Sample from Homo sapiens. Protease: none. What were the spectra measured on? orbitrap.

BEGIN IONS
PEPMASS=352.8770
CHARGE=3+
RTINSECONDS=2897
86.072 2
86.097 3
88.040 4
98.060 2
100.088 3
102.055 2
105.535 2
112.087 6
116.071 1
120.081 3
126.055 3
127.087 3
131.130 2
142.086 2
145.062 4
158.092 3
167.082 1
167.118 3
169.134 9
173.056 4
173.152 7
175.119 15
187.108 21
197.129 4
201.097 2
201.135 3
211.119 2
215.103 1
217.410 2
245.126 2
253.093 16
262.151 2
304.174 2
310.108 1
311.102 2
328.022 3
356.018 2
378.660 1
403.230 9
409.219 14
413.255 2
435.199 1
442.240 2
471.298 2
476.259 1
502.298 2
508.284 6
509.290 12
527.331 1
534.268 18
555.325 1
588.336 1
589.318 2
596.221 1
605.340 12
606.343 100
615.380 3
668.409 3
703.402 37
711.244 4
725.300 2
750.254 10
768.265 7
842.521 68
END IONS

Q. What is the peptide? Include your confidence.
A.
#1 DVARLVVER [0.99]

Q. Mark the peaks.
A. 86.097 is Imm-L/I | 88.040 is a1 | 102.055 is Imm-E | 112.087 is Imm-R-NH3 | 158.092 is y1-NH3 | 175.119 is y1 | 187.108 is a2 | 215.103 is b2 | 403.230 is y3 | 413.255 is y7-NH3 2+ | 442.240 is b4 | 471.298 is y8 2+ | 502.298 is y4 | 527.331 is a5 | 555.325 is b5 | 615.380 is y5 | 842.521 is y7